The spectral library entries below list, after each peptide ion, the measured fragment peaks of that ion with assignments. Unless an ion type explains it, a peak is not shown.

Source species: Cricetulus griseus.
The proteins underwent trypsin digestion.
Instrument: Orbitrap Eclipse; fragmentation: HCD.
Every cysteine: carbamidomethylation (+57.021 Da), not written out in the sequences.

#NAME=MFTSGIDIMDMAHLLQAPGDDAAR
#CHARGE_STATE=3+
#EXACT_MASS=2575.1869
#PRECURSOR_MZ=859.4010
| idx | mz | Relative intensity | Annotation |
| ---: | ---: | ---: | ---: |
| 1 | 214.1535 | 124 | int. LQ-CO |
| 2 | 226.1198 | 99 | int. APG |
| 3 | 242.1486 | 226 | int. LQ |
| 4 | 251.1212 | 1000 | a2+ |
| 5 | 279.1154 | 422 | b2+ |
| 6 | 317.1907 | 166 | y3+ |
| 7 | 351.1686 | 83 | y7++ |
| 8 | 380.1608 | 150 | b3+ |
| 9 | 432.2222 | 88 | y4+ |
| 10 | 604.2762 | 85 | y6+ |
| 11 | 701.3185 | 701 | y7+ |
| 12 | 772.3634 | 352 | y8+ |
| 13 | 790.8810 | 112 | y15++ |
| 14 | 856.3951 | 212 | y16++ |
| 15 | 900.4179 | 232 | y9+ |
| 16 | 912.9412 | 135 | y17++ |
| 17 | 970.4551 | 439 | y18++ |
| 18 | 1013.5071 | 350 | y10+ |
| 19 | 1027.0052 | 157 | y19++ |
| 20 | 1055.5005 | 180 | y20++ |
| 21 | 1099.0229 | 517 | y21++ |
| 22 | 1126.5859 | 249 | y11+ |
| 23 | 1149.5396 | 603 | y22++ |
| 24 | 1263.6425 | 233 | y12+ |
| 25 | 1334.6727 | 103 | y13+ |
| 26 | 1580.7534 | 118 | y15+ |
Confidence: secure